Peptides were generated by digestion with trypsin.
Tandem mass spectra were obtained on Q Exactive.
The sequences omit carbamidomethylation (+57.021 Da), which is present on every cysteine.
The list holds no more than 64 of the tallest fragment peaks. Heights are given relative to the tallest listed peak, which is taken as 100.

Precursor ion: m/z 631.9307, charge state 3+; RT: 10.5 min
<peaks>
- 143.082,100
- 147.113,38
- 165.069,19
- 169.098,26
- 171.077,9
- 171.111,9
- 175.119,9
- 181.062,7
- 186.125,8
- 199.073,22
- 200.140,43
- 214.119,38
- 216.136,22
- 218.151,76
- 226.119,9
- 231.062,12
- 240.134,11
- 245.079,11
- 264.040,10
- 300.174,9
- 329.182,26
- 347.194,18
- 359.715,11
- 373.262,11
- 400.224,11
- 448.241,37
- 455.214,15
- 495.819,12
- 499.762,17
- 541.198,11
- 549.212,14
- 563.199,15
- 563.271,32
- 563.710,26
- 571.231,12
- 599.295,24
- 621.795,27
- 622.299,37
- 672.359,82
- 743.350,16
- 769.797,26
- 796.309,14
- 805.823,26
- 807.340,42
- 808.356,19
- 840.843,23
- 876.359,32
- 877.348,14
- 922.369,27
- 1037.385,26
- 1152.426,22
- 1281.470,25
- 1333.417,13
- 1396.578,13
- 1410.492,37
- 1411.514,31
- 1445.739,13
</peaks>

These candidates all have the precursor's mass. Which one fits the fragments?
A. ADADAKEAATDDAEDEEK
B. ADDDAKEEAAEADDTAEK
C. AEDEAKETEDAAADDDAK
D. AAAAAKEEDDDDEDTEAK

It is D, AAAAAKEEDDDDEDTEAK. Matched b and y ions per candidate: 1 for A, 4 for B, 2 for C and 16 for D.

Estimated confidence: confident, 99%
Explained peaks:
y_1	147.113
y_2	218.151
y_3	347.194
y_4	448.241
y_5	563.271
y_7	807.340
y_8	922.369
y_9	1037.385
y_10	1152.426
y_11	1281.470
y_12	1410.492
y_13^2	769.797
y_15^2	840.843
y_16^2	876.359
b_2	143.082
b_3	214.119
y_2-H2O	200.140
y_3-H2O	329.182
y_14-H2O^2	796.309
a_3	186.125
internal DD	231.062
internal ED	245.079
internal AAKE	400.224